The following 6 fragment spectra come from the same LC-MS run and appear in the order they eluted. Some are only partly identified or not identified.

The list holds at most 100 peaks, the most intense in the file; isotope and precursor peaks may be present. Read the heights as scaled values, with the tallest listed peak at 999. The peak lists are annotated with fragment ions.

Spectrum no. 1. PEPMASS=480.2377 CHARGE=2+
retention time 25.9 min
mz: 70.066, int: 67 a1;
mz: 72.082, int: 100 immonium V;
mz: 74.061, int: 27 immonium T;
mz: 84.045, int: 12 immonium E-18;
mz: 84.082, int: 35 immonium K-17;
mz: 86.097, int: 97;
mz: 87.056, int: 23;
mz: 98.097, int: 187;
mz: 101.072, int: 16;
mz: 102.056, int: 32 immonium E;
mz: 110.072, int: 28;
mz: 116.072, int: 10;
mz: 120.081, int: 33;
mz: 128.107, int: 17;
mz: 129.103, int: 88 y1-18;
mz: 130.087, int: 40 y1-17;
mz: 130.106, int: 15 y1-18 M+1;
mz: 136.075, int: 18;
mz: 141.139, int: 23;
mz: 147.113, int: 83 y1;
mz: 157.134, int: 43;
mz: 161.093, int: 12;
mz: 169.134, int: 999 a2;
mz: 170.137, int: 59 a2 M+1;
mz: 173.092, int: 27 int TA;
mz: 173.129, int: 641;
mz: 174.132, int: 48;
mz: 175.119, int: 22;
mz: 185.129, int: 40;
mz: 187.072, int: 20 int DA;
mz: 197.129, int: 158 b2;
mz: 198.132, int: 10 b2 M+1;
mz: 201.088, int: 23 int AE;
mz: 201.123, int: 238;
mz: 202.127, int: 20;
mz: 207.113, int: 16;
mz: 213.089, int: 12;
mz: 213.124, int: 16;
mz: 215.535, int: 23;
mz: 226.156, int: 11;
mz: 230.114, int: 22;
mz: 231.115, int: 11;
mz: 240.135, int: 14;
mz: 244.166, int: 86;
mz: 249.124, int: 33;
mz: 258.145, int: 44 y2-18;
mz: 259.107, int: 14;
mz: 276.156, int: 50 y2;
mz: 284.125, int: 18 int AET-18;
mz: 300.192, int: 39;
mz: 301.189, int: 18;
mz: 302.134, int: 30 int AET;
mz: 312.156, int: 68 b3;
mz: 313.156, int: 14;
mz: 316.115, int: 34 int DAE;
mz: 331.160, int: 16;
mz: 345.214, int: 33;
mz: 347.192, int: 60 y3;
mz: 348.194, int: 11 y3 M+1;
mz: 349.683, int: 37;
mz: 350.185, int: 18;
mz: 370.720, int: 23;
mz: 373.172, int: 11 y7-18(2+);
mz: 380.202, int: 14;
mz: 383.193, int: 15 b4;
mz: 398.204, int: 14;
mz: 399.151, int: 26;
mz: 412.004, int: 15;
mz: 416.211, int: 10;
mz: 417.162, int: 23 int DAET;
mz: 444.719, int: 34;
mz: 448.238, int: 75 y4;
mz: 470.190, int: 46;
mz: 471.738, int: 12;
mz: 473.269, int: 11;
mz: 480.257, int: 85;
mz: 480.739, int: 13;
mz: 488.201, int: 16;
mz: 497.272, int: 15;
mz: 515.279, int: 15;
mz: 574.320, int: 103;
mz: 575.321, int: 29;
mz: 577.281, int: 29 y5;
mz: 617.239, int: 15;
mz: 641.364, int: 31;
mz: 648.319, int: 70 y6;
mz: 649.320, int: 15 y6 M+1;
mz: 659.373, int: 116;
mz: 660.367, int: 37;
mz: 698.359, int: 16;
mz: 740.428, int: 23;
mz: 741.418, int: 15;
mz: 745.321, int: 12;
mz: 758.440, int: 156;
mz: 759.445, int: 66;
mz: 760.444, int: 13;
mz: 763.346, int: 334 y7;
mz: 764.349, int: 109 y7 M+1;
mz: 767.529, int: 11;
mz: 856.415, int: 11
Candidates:
  [Delta:H(2)C(2)]-AVDAETAEK	80%

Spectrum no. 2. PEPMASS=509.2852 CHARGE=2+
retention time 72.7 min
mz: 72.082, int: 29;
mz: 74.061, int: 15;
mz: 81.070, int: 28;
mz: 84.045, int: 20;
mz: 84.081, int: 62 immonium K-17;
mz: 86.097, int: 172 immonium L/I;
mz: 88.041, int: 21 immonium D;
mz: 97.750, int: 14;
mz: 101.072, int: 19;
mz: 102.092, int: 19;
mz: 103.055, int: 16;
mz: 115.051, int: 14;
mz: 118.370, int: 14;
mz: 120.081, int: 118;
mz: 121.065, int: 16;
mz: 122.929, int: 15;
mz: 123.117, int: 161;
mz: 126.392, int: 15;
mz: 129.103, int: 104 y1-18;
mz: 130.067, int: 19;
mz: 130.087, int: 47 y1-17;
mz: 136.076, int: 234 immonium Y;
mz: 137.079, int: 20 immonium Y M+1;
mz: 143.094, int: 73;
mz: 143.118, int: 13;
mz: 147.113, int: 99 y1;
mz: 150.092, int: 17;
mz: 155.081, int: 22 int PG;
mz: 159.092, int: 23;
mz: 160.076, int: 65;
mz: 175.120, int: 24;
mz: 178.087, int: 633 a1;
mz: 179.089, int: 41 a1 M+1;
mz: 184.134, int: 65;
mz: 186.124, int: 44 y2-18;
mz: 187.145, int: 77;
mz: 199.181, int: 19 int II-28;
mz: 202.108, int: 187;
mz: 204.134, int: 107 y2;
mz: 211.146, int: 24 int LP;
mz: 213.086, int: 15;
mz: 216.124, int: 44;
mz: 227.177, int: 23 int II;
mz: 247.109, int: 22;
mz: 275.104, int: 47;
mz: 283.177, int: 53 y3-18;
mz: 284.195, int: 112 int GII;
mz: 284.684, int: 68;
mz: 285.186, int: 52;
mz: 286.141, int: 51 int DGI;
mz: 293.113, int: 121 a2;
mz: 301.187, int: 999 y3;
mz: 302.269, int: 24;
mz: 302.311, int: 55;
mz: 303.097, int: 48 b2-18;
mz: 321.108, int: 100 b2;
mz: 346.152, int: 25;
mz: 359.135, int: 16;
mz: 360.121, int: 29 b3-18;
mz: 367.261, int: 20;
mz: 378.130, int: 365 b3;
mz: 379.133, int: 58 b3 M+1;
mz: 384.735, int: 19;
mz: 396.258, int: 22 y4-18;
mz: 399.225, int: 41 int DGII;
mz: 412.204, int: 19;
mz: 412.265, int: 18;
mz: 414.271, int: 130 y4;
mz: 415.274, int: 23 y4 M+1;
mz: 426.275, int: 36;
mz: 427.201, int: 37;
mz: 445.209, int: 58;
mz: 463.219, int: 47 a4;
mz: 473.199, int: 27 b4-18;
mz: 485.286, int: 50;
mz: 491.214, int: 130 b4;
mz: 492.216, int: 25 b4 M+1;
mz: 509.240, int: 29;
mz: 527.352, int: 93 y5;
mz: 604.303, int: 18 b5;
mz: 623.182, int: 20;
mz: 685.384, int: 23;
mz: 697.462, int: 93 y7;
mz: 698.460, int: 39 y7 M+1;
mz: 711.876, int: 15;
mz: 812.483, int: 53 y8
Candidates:
  [Acetyl]-YDGIILPGK	90%
Elemental formula: C48H76N10O14
Intensity explained: 71%
Protein match: Large ribosomal subunit protein uL5 (Rpl11, Q9CXW4)
Protein positions: 170-178

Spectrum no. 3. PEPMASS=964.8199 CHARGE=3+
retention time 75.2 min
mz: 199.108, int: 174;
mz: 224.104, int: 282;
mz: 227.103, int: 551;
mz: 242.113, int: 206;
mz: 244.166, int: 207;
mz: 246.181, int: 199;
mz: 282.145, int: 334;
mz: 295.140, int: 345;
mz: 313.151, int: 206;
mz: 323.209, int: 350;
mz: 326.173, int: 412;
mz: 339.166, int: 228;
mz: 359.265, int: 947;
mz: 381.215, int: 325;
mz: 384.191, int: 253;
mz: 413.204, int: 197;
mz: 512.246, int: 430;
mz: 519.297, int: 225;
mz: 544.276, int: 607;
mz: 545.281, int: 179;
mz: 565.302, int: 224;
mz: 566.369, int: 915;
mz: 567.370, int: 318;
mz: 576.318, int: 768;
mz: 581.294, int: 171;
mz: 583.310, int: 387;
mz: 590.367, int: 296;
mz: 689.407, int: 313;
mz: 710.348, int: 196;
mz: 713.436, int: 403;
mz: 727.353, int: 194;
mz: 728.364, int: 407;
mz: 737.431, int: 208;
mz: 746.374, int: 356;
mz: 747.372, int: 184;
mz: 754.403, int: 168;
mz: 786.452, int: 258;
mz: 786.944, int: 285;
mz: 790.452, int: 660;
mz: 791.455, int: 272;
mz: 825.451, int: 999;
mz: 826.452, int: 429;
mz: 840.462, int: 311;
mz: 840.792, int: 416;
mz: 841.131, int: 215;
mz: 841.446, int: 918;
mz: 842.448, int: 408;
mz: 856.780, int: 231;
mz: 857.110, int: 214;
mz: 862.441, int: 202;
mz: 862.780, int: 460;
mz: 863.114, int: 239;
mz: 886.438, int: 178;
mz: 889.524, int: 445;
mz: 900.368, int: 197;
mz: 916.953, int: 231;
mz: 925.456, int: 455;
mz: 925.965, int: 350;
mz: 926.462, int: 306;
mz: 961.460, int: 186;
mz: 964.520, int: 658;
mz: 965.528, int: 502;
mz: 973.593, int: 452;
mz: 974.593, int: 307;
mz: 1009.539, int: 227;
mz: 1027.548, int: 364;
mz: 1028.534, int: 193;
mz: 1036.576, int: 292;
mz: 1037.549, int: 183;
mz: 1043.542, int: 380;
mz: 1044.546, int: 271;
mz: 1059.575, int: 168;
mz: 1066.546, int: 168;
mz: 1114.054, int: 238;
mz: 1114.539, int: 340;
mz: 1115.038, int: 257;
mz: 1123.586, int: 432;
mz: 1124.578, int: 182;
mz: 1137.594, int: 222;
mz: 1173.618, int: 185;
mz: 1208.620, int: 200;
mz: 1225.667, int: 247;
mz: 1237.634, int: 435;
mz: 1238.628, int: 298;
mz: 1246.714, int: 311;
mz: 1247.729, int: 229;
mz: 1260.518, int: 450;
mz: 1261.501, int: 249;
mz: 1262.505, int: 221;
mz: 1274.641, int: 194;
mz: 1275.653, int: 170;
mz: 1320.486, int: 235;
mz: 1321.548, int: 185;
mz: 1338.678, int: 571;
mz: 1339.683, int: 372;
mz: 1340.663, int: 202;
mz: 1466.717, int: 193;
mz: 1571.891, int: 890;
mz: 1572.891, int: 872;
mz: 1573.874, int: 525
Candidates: unknown

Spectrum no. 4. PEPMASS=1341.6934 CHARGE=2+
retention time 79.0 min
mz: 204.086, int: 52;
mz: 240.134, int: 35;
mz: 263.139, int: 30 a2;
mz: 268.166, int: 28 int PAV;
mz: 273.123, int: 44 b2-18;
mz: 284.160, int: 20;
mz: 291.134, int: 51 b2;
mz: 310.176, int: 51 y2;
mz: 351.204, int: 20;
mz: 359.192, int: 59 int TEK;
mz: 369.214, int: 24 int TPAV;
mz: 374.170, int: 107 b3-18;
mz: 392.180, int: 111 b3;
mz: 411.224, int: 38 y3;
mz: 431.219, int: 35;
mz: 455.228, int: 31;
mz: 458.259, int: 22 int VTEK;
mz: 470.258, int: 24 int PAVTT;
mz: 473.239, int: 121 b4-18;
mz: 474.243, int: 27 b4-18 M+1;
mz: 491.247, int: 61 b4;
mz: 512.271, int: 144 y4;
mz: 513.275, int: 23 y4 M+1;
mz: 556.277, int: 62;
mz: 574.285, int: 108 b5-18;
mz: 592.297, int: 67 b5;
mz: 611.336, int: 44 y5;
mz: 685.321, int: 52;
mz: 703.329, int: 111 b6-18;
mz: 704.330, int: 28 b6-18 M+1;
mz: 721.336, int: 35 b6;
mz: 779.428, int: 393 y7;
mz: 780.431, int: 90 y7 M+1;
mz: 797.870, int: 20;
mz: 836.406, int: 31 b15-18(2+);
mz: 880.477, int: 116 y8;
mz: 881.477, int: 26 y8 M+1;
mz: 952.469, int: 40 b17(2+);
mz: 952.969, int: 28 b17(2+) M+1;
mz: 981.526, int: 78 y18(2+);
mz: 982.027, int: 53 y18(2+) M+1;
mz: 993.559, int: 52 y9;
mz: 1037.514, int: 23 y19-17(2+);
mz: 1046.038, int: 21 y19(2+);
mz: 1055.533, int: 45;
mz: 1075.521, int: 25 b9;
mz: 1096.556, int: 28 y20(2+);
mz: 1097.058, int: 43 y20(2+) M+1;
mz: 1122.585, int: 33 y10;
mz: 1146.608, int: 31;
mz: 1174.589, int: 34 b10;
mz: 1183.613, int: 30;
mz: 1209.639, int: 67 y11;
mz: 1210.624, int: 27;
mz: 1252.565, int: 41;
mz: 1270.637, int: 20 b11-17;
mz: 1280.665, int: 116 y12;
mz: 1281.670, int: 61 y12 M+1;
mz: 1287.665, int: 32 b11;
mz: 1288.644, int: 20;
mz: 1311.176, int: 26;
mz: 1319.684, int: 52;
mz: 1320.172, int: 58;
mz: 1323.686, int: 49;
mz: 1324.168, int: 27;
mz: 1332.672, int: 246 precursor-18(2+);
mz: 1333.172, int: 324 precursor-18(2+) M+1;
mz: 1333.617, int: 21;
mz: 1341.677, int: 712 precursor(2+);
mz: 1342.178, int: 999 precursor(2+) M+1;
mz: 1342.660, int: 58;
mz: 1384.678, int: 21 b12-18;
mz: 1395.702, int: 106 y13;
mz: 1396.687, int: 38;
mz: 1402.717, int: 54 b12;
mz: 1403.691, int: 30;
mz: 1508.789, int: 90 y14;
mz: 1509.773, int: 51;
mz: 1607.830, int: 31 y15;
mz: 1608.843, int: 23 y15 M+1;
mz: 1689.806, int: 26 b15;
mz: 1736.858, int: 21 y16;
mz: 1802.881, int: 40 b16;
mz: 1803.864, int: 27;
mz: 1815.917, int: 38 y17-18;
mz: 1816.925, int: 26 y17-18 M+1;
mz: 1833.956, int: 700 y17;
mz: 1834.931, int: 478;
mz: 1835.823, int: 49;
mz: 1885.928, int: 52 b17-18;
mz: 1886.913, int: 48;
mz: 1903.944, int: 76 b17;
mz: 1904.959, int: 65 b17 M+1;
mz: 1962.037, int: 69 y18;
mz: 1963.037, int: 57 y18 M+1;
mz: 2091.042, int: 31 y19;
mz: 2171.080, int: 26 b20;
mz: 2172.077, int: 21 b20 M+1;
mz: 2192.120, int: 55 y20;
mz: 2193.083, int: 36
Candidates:
  [Acetyl]-TFTVTEKPEVIDASELTPAVTTYK	75%

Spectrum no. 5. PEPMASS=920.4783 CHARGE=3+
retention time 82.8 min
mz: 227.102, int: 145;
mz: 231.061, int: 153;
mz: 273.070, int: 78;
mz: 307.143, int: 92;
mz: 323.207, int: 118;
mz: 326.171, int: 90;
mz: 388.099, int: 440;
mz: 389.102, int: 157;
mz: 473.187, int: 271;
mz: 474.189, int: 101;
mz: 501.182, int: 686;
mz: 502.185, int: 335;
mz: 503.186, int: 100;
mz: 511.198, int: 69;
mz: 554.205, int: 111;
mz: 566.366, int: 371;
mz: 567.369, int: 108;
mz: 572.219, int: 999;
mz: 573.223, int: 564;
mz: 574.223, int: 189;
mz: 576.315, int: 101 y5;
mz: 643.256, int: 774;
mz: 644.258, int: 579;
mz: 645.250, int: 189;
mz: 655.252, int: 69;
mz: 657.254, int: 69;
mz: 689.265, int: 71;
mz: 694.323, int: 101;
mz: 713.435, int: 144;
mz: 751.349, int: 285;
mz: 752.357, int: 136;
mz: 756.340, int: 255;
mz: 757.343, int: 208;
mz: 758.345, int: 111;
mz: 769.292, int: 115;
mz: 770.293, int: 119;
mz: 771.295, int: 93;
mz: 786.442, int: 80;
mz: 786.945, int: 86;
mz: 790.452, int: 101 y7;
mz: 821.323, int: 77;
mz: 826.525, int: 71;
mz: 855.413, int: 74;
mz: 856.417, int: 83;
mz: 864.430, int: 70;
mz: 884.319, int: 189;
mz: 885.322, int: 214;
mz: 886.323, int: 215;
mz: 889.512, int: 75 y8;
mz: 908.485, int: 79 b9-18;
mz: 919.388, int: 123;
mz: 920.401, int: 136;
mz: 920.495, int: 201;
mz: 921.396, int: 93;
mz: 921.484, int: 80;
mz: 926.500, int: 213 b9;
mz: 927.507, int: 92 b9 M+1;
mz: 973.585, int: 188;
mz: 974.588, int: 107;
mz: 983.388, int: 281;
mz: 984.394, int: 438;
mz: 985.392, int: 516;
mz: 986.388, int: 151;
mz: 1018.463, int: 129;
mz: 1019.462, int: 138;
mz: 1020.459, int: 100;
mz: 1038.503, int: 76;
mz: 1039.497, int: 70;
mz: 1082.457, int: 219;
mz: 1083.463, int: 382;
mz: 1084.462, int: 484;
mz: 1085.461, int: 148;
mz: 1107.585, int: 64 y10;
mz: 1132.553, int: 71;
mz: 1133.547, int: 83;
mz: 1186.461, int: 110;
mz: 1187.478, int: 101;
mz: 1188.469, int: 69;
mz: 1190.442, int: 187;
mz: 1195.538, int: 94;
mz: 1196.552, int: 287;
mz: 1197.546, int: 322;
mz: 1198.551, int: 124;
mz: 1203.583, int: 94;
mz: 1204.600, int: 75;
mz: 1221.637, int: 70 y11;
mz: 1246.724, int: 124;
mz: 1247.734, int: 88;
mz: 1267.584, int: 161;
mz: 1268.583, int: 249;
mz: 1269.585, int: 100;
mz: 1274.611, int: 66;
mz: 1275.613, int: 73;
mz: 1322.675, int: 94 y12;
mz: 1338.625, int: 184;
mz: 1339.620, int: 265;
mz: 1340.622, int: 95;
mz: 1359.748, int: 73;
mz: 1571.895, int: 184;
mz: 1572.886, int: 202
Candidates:
  TPPSVYPLAPGSAAQTNSMVTLGC[Carbamidomethyl]LVK	75%

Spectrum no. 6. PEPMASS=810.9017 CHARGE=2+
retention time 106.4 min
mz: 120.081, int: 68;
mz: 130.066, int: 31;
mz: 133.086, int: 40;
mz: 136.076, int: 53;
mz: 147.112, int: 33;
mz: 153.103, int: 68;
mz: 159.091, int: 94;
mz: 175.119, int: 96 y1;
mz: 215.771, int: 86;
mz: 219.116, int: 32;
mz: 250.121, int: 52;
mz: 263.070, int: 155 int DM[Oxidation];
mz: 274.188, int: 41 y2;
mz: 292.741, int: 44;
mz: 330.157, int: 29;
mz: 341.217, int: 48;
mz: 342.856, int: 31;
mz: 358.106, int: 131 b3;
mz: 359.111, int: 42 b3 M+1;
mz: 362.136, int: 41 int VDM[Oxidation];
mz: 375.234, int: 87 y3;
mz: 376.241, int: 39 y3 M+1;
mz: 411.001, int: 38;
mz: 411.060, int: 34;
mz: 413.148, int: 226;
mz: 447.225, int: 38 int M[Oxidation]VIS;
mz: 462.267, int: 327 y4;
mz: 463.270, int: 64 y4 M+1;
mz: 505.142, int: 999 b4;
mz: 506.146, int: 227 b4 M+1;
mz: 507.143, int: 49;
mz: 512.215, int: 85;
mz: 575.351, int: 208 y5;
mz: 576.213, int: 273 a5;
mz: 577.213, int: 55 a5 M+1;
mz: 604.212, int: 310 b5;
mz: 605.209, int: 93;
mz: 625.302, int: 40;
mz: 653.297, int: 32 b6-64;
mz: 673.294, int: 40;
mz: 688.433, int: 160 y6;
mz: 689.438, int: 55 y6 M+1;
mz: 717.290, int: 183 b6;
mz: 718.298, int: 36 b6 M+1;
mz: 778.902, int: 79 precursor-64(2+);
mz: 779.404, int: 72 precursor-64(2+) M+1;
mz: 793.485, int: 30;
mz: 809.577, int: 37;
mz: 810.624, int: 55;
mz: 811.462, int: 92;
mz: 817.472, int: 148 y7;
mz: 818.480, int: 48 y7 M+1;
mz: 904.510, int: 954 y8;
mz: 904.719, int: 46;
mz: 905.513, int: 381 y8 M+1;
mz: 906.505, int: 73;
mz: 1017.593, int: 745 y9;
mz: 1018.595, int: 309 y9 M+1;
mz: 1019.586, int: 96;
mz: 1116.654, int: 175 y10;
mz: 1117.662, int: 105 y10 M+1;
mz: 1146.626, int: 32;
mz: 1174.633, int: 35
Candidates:
  C[Pyro-carbamidomethyl]VDM[Oxidation]VISELISTVR	70%

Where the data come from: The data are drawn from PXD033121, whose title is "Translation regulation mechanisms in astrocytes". Biological source: Mus musculus. The peptides come from proteins digested with trypsin. Fragment spectra were generated by HCD and measured on Q Exactive HF.